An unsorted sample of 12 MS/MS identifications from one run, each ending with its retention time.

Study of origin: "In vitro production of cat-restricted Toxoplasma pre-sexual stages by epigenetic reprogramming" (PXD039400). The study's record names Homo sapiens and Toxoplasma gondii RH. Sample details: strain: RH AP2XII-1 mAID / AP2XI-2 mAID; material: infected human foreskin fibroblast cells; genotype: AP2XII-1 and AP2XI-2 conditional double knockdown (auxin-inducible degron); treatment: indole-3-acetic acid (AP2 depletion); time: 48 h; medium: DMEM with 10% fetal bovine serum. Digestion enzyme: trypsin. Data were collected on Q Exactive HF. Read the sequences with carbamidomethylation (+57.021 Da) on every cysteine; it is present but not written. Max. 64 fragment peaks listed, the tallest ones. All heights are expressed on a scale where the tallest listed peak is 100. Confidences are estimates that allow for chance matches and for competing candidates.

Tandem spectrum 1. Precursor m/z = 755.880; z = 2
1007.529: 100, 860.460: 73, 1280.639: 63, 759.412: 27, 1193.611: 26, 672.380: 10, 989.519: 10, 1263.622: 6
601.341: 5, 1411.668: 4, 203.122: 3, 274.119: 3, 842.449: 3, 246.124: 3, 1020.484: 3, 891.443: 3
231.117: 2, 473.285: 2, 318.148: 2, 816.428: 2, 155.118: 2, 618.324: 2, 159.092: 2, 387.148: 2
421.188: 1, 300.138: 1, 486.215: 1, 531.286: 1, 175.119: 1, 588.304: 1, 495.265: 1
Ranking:
* VMSWFTSAQNAIR, 99%
Annotation:
* 159.09 = imm(W)
* 175.12 = y1
* 203.12 = a2
* 231.12 = b2
* 246.12 = internal-SW-28
* 274.12 = internal-SW
* 300.14 = b3-18
* 318.15 = b3
* 421.19 = internal-SWF
* 473.29 = y4
* 486.22 = b4-18
* 495.27 = y9-18^2
* 588.30 = y10-18^2
* 601.34 = y5
* 672.38 = y6
* 759.41 = y7
* 842.45 = y8-18
* 860.46 = y8
* 989.52 = y9-18
* 1007.53 = y9
* 1193.61 = y10
* 1263.62 = y11-17
* 1280.64 = y11
* 1411.67 = y12
RT (min): 174.9

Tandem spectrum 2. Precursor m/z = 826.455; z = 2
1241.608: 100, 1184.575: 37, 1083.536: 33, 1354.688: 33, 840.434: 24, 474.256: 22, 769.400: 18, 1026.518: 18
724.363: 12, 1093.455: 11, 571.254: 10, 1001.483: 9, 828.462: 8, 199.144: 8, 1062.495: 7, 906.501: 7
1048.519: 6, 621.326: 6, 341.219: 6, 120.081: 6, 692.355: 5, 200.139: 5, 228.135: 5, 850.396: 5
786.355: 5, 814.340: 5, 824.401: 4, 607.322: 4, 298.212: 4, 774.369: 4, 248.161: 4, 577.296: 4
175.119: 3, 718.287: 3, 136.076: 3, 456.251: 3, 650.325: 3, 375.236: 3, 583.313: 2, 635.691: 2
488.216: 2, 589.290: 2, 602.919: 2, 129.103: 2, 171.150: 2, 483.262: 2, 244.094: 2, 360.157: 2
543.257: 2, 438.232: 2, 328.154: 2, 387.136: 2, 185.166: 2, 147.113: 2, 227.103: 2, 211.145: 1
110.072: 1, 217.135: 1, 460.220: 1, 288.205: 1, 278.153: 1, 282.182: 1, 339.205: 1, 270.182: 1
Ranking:
* VVVLGTGWASVNFFR, 99%
Annotation:
* 120.08 = imm(F)
* 171.15 = a2
* 175.12 = y1
* 199.14 = b2
* 270.18 = internal-VLG
* 298.21 = b3
* 769.40 = y6
* 840.43 = y7
* 1026.52 = y8
* 1083.54 = y9
* 1184.58 = y10
* 1241.61 = y11
* 1354.69 = y12
RT (min): 273.6

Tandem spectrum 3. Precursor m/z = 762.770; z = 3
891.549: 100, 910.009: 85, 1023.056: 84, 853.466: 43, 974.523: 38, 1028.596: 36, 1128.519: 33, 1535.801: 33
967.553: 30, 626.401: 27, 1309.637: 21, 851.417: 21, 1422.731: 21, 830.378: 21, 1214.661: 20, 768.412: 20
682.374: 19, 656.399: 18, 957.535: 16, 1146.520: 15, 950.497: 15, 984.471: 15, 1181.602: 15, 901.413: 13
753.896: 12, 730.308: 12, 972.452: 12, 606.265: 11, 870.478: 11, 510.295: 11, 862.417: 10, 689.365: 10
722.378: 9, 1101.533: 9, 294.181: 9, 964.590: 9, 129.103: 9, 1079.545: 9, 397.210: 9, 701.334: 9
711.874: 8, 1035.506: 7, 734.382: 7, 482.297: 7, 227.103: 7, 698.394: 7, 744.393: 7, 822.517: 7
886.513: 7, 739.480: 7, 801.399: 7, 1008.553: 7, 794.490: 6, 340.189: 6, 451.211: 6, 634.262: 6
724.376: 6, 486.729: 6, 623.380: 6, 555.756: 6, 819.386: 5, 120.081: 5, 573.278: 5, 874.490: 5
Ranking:
* KLPELGILLQDRPDGTFVFK, 99%
Annotation:
* 120.08 = imm(F)
* 129.10 = y1-18
* 294.18 = y2
* 340.19 = internal-LPE
* 397.21 = internal-PELG
* 510.30 = internal-PELGI
* 623.38 = internal-PELGIL
* 682.37 = y18^3
* 698.39 = y6
* 711.87 = y12^2
* 768.41 = y13^2
* 853.47 = y15^2
* 910.01 = y16^2
* 974.52 = y17^2
* 1023.06 = y18^2
* 1181.60 = y10
* 1309.64 = y11
* 1422.73 = y12
* 1535.80 = y13
RT (min): 256.3

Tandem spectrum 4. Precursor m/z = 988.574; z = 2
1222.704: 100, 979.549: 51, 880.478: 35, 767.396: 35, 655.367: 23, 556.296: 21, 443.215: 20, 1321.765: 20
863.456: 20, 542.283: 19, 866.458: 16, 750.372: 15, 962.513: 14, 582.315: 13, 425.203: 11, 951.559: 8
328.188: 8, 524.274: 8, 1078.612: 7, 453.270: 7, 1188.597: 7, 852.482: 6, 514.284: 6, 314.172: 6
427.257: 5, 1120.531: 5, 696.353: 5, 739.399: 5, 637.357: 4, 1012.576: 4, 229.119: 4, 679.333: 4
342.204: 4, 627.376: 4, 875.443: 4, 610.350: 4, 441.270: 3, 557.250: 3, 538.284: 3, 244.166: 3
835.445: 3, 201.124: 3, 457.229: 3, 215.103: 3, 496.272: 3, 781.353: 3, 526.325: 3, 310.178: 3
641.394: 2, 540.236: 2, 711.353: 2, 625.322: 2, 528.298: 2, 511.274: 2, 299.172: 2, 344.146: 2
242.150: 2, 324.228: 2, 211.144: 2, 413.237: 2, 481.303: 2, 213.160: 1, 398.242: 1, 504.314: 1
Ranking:
* EVVDVLVPLIEENALVPK, 99%
Annotation:
* 201.12 = a2
* 211.14 = internal-PL
* 213.16 = internal-VL
* 215.10 = internal-VD
* 229.12 = b2
* 244.17 = y2
* 299.17 = internal-NAL
* 310.18 = b3-18
* 314.17 = internal-VVD
* 324.23 = internal-PLI
* 328.19 = b3
* 398.24 = internal-NALV
* 413.24 = internal-VVDV
* 425.20 = b4-18
* 427.26 = internal-VDVL
* 443.22 = b4
* 453.27 = internal-PLIE
* 514.28 = a5
* 524.27 = b5-18
* 542.28 = b5
* 582.32 = internal-PLIEE
* 627.38 = a6
* 637.36 = b6-18
* 641.39 = y6
* 655.37 = b6
* 696.35 = internal-PLIEEN
* 1012.58 = y9
* 1222.70 = y11
* 1321.77 = y12
RT (min): 321.3

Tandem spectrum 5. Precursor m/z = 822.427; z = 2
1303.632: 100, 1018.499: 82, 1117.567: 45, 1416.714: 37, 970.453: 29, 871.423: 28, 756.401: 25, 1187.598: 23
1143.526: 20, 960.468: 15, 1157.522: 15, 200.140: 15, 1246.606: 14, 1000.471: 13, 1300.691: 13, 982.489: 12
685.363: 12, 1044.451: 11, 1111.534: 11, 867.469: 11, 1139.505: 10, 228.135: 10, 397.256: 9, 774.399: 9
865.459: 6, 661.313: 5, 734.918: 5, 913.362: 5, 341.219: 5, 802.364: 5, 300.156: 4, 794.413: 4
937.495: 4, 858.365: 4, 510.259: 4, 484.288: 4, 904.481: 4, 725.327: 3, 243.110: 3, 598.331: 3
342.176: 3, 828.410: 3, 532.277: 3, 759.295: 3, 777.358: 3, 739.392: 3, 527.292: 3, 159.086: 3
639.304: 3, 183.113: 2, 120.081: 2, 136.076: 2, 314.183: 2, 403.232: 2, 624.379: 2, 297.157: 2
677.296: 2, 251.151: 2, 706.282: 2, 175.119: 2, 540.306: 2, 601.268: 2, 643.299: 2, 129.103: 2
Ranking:
* NILGEVFDASNSHLK, 99%
Annotation:
* 120.08 = imm(F)
* 129.10 = y1-18
* 200.14 = a2
* 228.14 = b2
* 251.15 = internal-HL
* 300.16 = internal-LGE
* 341.22 = b3
* 397.26 = y3
* 484.29 = y4
* 510.26 = b5-17
* 598.33 = y5
* 685.36 = y6
* 756.40 = y7
* 871.42 = y8
* 1018.50 = y9
* 1117.57 = y10
* 1143.53 = b11-17
* 1246.61 = y11
* 1303.63 = y12
* 1416.71 = y13
RT (min): 180.4

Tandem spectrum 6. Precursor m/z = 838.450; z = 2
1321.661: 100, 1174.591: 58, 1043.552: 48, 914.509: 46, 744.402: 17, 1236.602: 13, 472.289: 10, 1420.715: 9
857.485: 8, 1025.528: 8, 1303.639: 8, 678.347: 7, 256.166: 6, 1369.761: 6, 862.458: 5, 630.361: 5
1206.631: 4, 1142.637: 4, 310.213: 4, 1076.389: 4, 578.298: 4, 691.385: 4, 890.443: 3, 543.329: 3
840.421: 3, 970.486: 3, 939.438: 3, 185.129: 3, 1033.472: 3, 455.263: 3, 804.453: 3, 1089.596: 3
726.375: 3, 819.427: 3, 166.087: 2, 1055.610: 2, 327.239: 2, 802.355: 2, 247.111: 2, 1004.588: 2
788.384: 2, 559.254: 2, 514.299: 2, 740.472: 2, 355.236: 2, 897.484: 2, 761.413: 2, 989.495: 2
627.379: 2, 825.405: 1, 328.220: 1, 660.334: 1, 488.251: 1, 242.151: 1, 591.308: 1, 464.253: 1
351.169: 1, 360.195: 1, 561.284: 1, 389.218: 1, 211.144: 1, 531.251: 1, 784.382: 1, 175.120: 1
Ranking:
* IAAVFMEGLNSAPLSR, 99%
Annotation:
* 175.12 = y1
* 185.13 = b2
* 211.14 = internal-PL
* 242.15 = internal-AAV
* 256.17 = b3
* 327.24 = a4
* 355.24 = b4
* 389.22 = internal-AAVF
* 455.26 = y4-17
* 472.29 = y4
* 543.33 = y5
* 630.36 = y6
* 744.40 = y7
* 857.49 = y8
* 897.48 = y9-17
* 914.51 = y9
* 1043.55 = y10
* 1174.59 = y11
* 1303.64 = y12-18
* 1321.66 = y12
RT (min): 187.8

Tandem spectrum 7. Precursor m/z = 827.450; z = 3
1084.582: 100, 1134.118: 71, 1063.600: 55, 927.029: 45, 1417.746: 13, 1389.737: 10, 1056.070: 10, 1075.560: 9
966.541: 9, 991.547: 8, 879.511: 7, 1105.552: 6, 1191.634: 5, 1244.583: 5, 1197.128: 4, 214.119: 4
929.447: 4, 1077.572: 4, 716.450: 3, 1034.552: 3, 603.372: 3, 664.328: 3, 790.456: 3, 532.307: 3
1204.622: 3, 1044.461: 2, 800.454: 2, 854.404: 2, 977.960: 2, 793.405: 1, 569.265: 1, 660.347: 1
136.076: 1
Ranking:
* VNVGEEPRPPASLAPSYLALLMR, 99%
Annotation:
* 136.08 = imm(Y)
* 214.12 = b2
* 532.31 = y9^2
* 603.37 = y5
* 716.45 = y6
* 800.45 = y15^2
* 879.51 = y7
* 927.03 = y17^2
* 966.54 = y8
* 991.55 = y18^2
* 1056.07 = y19^2
* 1063.60 = y9
* 1075.56 = b10
* 1084.58 = y20^2
* 1134.12 = y21^2
* 1417.75 = b14
RT (min): 276.4

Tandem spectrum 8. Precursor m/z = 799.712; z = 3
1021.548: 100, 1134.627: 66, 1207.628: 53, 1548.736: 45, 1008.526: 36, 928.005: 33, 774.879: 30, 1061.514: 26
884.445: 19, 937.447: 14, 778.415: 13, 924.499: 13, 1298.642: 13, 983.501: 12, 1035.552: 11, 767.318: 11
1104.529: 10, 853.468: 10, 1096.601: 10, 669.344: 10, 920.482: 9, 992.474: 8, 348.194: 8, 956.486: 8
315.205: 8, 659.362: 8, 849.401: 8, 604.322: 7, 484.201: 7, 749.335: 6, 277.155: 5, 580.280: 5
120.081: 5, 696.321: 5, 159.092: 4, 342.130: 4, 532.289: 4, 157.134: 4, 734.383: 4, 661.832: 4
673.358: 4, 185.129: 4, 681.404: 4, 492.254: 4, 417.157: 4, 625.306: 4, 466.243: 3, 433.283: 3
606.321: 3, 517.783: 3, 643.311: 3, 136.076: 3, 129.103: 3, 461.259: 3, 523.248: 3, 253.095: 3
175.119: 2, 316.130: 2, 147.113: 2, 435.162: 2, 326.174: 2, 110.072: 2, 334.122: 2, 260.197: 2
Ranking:
* EWWM[+15.9949]TVPEDPWAALHAGAWK, 99%
Annotation:
* 110.07 = imm(H)
* 129.10 = y1-18
* 147.11 = y1
* 159.09 = imm(W)
* 316.13 = b2
* 342.13 = internal-PED
* 461.26 = y4
* 484.20 = b3-18
* 532.29 = y5
* 604.32 = y11^2
* 661.83 = y12^2
* 669.34 = y6
* 774.88 = y14^2
* 853.47 = y8
* 924.50 = y9
* 1207.63 = y11
* 1548.74 = y14
RT (min): 284.7

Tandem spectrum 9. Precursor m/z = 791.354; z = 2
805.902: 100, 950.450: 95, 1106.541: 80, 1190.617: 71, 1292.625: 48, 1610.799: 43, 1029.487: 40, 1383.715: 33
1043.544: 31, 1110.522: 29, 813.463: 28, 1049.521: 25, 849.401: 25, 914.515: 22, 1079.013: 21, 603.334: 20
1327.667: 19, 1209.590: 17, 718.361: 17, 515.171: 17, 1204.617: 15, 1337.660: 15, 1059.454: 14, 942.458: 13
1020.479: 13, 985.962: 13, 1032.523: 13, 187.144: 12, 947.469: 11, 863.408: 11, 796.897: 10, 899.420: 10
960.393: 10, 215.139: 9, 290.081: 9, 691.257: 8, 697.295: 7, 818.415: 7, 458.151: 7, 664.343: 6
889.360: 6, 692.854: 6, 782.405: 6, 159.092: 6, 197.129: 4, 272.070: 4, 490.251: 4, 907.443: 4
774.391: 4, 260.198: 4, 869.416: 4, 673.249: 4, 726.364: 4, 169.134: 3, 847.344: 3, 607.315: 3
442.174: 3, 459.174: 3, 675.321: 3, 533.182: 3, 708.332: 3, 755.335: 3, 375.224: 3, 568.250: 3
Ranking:
* ECWGVTMDLDDIK, 99%
Annotation:
* 159.09 = imm(W)
* 260.20 = y2
* 272.07 = b2-18
* 290.08 = b2
* 375.22 = y3
* 458.15 = b3-18
* 459.17 = internal-DLDD
* 490.25 = y4
* 515.17 = b4-18
* 533.18 = b4
* 603.33 = y5
* 718.36 = y6
* 849.40 = y7
* 950.45 = y8
* 1049.52 = y9
* 1106.54 = y10
* 1292.63 = y11
RT (min): 177.1

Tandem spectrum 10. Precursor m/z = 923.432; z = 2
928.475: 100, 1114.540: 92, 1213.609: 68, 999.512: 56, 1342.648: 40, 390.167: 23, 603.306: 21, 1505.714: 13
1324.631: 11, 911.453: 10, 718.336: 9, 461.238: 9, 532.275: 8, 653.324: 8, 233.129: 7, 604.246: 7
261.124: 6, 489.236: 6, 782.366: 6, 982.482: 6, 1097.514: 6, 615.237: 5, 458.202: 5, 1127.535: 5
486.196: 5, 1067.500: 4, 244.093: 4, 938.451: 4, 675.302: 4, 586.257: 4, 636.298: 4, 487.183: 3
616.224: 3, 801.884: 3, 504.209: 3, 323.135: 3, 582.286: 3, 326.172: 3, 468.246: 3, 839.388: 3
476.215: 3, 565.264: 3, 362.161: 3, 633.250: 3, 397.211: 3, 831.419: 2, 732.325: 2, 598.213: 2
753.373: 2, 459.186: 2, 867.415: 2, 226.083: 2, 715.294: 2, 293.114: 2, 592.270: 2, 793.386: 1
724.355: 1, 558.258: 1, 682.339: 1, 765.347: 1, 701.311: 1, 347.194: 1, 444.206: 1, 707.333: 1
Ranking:
* ENPYEVDAPLDAANAEK, 99%
Annotation:
* 226.08 = b2-18
* 233.13 = internal-PY-28
* 244.09 = b2
* 261.12 = internal-PY
* 293.11 = internal-YE
* 323.14 = b3-18
* 326.17 = internal-PLD
* 347.19 = y3
* 390.17 = internal-PYE
* 397.21 = internal-DAPL
* 444.21 = y4-17
* 461.24 = y4
* 468.25 = internal-PLDAA
* 476.22 = a4
* 486.20 = b4-18
* 487.18 = b4-17
* 489.24 = internal-PYEV
* 504.21 = b4
* 532.28 = y5
* 582.29 = internal-PLDAAN
* 603.31 = y6
* 615.24 = b5-18
* 616.22 = b5-17
* 633.25 = b5
* 675.30 = internal-PYEVDA
* 701.31 = y7-17
* 715.29 = b6-17
* 718.34 = y7
* 732.33 = b6
* 801.88 = y15^2
* 831.42 = y8
* 911.45 = y9-17
* 928.48 = y9
* 982.48 = y10-17
* 999.51 = y10
* 1097.51 = y11-17
* 1114.54 = y11
* 1213.61 = y12
* 1324.63 = y13-18
* 1342.65 = y13
* 1505.71 = y14
RT (min): 79.8

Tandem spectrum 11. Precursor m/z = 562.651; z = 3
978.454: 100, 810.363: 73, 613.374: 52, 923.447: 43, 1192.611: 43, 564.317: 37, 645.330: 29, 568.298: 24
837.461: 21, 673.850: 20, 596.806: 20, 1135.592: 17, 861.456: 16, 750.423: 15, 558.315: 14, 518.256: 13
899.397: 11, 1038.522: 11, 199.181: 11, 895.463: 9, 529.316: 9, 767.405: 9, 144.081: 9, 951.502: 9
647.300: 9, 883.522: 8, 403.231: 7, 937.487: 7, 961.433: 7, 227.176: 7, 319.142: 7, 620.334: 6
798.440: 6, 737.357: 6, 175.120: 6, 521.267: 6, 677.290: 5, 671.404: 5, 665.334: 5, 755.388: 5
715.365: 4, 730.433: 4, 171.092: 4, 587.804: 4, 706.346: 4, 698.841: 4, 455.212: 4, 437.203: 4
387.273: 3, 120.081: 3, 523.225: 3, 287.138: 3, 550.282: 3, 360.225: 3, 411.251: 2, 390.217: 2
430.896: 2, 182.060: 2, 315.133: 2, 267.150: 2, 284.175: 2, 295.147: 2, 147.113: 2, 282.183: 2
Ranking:
* LLLGPGPSNSHPEVLR, 99%
Annotation:
* 175.12 = y1
* 199.18 = a2
* 227.18 = b2
* 387.27 = y3
* 523.23 = internal-PSNSH
* 568.30 = y10^2
* 587.80 = y11-18^2
* 596.81 = y11^2
* 613.37 = y5
* 645.33 = y12^2
* 665.33 = y13-17^2
* 673.85 = y13^2
* 750.42 = y6
* 837.46 = y7
* 951.50 = y8
* 1038.52 = y9
* 1135.59 = y10
* 1192.61 = y11
RT (min): 90.3

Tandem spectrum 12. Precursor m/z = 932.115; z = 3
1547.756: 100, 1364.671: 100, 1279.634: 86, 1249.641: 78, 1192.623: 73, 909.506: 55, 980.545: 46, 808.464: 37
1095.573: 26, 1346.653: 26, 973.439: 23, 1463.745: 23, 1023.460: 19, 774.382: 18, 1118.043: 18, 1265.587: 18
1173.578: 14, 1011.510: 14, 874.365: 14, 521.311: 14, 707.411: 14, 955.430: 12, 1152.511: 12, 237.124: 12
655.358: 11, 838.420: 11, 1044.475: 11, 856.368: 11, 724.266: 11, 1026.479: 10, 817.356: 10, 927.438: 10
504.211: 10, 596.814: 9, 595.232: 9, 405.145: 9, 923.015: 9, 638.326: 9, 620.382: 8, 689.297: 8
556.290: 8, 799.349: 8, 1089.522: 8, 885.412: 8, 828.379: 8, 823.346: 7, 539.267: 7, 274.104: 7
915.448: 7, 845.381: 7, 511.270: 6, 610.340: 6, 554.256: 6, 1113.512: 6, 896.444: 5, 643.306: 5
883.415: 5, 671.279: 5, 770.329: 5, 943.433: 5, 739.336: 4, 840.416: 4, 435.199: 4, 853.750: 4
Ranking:
* SGEMVGQGAGVASEAVDGPDATTSVNFLK, 99%
Annotation:
* 274.10 = b3
* 405.15 = b4
* 504.21 = b5
* 521.31 = y4
* 596.81 = y11^2
* 620.38 = y5
* 671.28 = b7-18
* 689.30 = b7
* 707.41 = y6
* 799.35 = b9-18
* 808.46 = y7
* 817.36 = b9
* 856.37 = b10-18
* 874.37 = b10
* 909.51 = y8
* 955.43 = b11-18
* 973.44 = b11
* 980.55 = y9
* 1026.48 = b12-18
* 1044.48 = b12
* 1095.57 = y10
* 1113.51 = b13-18
* 1192.62 = y11
* 1249.64 = y12
* 1346.65 = y13-18
* 1364.67 = y13
* 1463.75 = y14
RT (min): 156.2